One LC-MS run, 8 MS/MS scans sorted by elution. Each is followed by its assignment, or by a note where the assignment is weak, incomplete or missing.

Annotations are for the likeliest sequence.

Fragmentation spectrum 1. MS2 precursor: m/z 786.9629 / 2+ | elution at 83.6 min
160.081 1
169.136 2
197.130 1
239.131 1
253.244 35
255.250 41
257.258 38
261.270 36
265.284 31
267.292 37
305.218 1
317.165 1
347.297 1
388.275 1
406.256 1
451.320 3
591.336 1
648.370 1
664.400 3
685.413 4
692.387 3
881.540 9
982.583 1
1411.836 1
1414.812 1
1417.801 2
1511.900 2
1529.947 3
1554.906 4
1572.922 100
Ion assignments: 406.256 is b1 | 451.320 is y1 | 591.336 is b3 | 685.413 is y3 | 692.387 is b4 | 881.540 is y5 | 982.583 is y6 | 1572.922 is precursor
Top hit: (+304.21)-TGQTPVFSK(+304.21) [0.80]
Precursor neutral mass: 1571.911 Da

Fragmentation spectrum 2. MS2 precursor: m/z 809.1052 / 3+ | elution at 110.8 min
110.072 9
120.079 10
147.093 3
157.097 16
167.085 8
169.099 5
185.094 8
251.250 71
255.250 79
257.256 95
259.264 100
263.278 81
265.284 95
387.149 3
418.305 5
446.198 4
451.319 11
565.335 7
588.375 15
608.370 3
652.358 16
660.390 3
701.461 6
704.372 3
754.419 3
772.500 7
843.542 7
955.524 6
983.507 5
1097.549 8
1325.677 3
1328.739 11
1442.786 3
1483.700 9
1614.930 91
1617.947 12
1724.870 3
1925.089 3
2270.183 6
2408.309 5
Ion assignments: 110.072 is Imm-H | 120.079 is Imm-F | 451.319 is y1 | 588.375 is y2 | 652.358 is b3 | 701.461 is y3 | 772.500 is y4 | 843.542 is y5 | 955.524 is a6 | 983.507 is b6 | 1097.549 is b7 | 1328.739 is y10 | 1442.786 is y11 | 1483.700 is b11 | 1724.870 is b14
Top hit: (+304.21)-SPYPSFNPSSDVAALHK(+304.21) [0.90]
Molecular formula: C98[13C]14H171N23[15N]4O32
Precursor error: +0.1 ppm
Bond coverage: 9 of 16
Precursor neutral mass: 2424.294 Da
Termini: one end was not made by the enzyme
Stretches of unproven order: S1-Y3, P4-F6, P8-D11

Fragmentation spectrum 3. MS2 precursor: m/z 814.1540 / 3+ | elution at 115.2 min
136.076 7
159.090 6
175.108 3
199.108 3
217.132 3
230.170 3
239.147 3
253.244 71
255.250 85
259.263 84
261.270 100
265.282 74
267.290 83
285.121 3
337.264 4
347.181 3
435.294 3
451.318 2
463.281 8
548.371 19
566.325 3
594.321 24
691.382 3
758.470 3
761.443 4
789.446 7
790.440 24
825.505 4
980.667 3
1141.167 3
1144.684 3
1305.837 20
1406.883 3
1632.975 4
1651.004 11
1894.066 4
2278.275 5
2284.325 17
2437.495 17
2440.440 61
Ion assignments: 451.318 is y1 | 463.281 is b2 | 548.371 is y2 | 566.325 is a3 | 594.321 is b3 | 691.382 is b4 | 790.440 is b5 | 980.667 is y3 | 1305.837 is y6 | 1406.883 is y7 | 1632.975 is y9-H2O | 1651.004 is y9 | 2440.440 is precursor
Top hit: (+304.21)-SAMPVPFTPEVK(+304.21)PK(+304.21) [0.99]
Molecular formula: C95[13C]21H189N19[15N]6O28S
Precursor error: +0.8 ppm
Bond coverage: 9 of 13
Precursor neutral mass: 2439.440 Da
Termini: one end was not made by the enzyme
Stretches of unproven order: S1-A2, P6-F7, P9-V11

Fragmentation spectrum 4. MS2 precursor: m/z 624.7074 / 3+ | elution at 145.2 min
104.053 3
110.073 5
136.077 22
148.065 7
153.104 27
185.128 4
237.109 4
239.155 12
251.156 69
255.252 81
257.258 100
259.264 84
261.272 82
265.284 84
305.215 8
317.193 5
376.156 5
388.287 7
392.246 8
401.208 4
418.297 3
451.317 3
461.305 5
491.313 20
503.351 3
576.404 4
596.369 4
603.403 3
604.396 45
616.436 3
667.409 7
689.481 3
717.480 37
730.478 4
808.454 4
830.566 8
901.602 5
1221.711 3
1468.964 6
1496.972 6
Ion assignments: 104.053 is Imm-M | 136.077 is Imm-Y | 305.215 is tag ion | 376.156 is y3 | 392.246 is b1 | 491.313 is b2 | 576.404 is a3 | 604.396 is b3 | 667.409 is int(AYK(+304.21)) | 717.480 is b4 | 808.454 is y4 | 830.566 is b5 | 901.602 is b6 | 1468.964 is a8 | 1496.972 is b8
Top hit: (+304.21)-SVLLLAYK(+304.21)PME [0.99]
Molecular formula: C75[13C]14H148N14[15N]4O22S
Precursor error: -4.5 ppm
Bond coverage: 8 of 10
Precursor neutral mass: 1871.100 Da
Termini: one end was not made by the enzyme
Stretches of unproven order: P9-E11

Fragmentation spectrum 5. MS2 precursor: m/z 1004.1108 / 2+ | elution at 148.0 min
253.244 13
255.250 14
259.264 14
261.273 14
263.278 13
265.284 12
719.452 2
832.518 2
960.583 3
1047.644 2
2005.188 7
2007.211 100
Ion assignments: 719.452 is b4 | 832.518 is b5 | 960.583 is b6 | 1047.644 is y7 | 2007.211 is precursor
Top hit: (+304.21)-GPFLIQPDGITLK(+304.21) [0.80]
Precursor neutral mass: 2006.207 Da

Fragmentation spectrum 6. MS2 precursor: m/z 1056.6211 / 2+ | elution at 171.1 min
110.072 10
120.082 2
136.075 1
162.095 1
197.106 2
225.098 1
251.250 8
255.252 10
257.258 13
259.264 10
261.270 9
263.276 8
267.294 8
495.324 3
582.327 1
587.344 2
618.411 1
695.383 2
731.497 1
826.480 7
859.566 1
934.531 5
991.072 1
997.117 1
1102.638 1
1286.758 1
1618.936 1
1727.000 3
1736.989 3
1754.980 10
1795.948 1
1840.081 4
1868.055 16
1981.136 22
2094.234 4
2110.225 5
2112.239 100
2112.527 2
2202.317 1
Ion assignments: 110.072 is Imm-H | 120.082 is Imm-F | 495.324 is y4 | 618.411 is b3 | 695.383 is int(PFSHLI) | 731.497 is b4 | 826.480 is y7 | 934.531 is b15^2 | 991.072 is b16^2 | 1102.638 is b8 | 1286.758 is b10 | 1754.980 is b14 | 1868.055 is b15 | 1981.136 is b16 | 2112.239 is precursor
Top hit: (+304.21)-TVLLQGGEALPFSHLIL [0.99]
Molecular formula: C93[13C]7H163N21[15N]2O26
Precursor error: -1.8 ppm
Bond coverage: 8 of 16
Precursor neutral mass: 2111.228 Da
Termini: one end was not made by the enzyme
Stretches of unproven order: T1-L3, Q5-E8, A9-L10, P11-S13

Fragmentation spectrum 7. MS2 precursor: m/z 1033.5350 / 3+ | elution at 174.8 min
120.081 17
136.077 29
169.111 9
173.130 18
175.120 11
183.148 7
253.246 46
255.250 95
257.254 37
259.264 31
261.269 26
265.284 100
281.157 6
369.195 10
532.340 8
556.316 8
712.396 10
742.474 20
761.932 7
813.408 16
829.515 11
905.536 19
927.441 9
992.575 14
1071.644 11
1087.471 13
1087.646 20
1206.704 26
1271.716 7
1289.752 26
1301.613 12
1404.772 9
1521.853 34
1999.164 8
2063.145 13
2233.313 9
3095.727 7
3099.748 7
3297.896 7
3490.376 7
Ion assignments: 136.077 is Imm-Y | 175.120 is y1 | 532.340 is b2 | 556.316 is y5 | 742.474 is b4 | 813.408 is y7 | 905.536 is b5 | 927.441 is y8 | 992.575 is b6 | 1087.471 is y9 | 1087.646 is b7-H2O | 1206.704 is b8 | 1289.752 is b9-H2O | 1301.613 is y11 | 1404.772 is b10-H2O | 1521.853 is b11
Top hit: (+304.21)-LNPIYSITTDVLYTIC(+57.02)NPC(+57.02)GPVQR [0.99]
Molecular formula: C131[13C]7H221N33[15N]2O41S2
Precursor error: -2.2 ppm
Bond coverage: 12 of 23
Precursor neutral mass: 3097.583 Da
Termini: one end was not made by the enzyme
Stretches of unproven order: L1-N2, P3-I4, I7-T8, T9-V11, L12-Y13, T14-I15, P18-C19, G20-Q23

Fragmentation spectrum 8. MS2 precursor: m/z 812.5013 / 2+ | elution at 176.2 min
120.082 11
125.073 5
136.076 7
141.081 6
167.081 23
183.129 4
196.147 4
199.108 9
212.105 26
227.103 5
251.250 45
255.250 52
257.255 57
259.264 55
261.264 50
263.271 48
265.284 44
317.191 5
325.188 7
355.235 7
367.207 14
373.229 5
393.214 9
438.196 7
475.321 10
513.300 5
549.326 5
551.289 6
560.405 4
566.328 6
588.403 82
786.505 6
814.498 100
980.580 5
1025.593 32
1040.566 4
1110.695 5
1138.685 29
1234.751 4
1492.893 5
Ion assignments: 325.188 is int(PNI) | 355.235 is y3-H2O | 438.196 is int(PEPN) | 475.321 is b2 | 560.405 is a3 | 566.328 is int(PNILQ) | 588.403 is b3 | 786.505 is a5 | 814.498 is b5 | 1025.593 is b7 | 1138.685 is b8 | 1234.751 is b9-NH3 | 1492.893 is b11
Top hit: (+304.21)-GLLPEPNILQLL [0.99]
Molecular formula: C70[13C]7H131N15[15N]2O20
Precursor error: -3.2 ppm
Bond coverage: 6 of 11
Precursor neutral mass: 1622.988 Da
Termini: one end was not made by the enzyme
Stretches of unproven order: G1-L2, P4-E5, P6-N7, L9-L11

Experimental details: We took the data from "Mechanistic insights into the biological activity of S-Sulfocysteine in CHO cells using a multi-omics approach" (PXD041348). Sample from Cricetulus griseus. The study examines how S-sulfocysteine, a cysteine derivative used in feeds, is taken up and metabolized by antibody-producing CHO-K1 GS cells during a fed-batch process. Cells fed cysteine or S-sulfocysteine were sampled over culture days for metabolomics and TMT-based proteomics. These runs are high-pH fractions of one TMT-multiplexed day-10 proteome sample. Experimental condition: run type: fraction series; strain: CHO-K1 GS; material: cells; extract: tryptic peptides, high pH reversed-phase fraction; fraction: fraction 4. The peptides result from digestion with trypsin. The instrument used was timsTOF Pro.